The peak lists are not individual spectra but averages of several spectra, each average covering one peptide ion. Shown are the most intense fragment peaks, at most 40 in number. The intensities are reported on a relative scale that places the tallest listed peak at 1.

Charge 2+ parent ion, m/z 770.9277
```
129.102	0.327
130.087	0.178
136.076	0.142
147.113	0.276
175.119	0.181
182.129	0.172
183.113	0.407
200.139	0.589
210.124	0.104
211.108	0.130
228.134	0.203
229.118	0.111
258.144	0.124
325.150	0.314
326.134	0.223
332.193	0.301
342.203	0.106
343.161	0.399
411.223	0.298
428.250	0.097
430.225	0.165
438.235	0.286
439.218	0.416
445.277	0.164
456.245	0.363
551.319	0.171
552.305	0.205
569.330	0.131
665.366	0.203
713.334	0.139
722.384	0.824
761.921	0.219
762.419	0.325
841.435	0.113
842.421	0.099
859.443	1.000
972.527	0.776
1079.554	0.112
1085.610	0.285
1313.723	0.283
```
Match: QVDLIIHGGYLGQK
Assignment confidence: 99%
Modifications: none
Elemental formula: C70H113N19O20
Calculated monoisotopic mass: 1539.8409 Da
Backbone bonds with an ion: 10 of 13
From protein: Uncharacterized protein YciO (yciO, P0AFR4)
Residues: 167-180
Residues the ladder does not order: Q1-V2, G9-Y10, G12-Q13
Peak assignments:
```
129.102	0.327 (y(1)-H2O+)
130.087	0.178 (y(1)-NH3+)
136.076	0.142 (immonium Y)
147.113	0.276 (y(1)+)
175.119	0.181 (unknown)
182.129	0.172 (unknown)
183.113	0.407 (unknown)
200.139	0.589 (a(2)+)
210.124	0.104 (b(2)-H2O+)
211.108	0.130 (b(2)-NH3+)
228.134	0.203 (b(2)+)
229.118	0.111 (internal-DL)
258.144	0.124 (y(2)-NH3+)
325.150	0.314 (b(3)-H2O+)
326.134	0.223 (b(3)-NH3+)
332.193	0.301 (y(3)+)
342.203	0.106 (internal-DLI)
343.161	0.399 (b(3)+)
411.223	0.298 (unknown)
428.250	0.097 (y(4)-NH3+)
430.225	0.165 (y(8)++)
438.235	0.286 (b(4)-H2O+)
439.218	0.416 (b(4)-NH3+)
445.277	0.164 (y(4)+)
456.245	0.363 (b(4)+)
551.319	0.171 (b(5)-H2O+)
552.305	0.205 (b(5)-NH3+)
569.330	0.131 (b(5)+)
665.366	0.203 (y(6)+)
713.334	0.139 (unknown)
722.384	0.824 (y(7)+)
761.921	0.219 (precursor-H2O++)
762.419	0.325 (precursor-NH3++)
841.435	0.113 (unknown)
842.421	0.099 (y(8)-NH3+)
859.443	1.000 (y(8)+)
972.527	0.776 (y(9)+)
1079.554	0.112 (b(10)-NH3+)
1085.610	0.285 (y(10)+)
1313.723	0.283 (y(12)+)
```

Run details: The specimen is from Escherichia coli. The fragments were produced by HCD.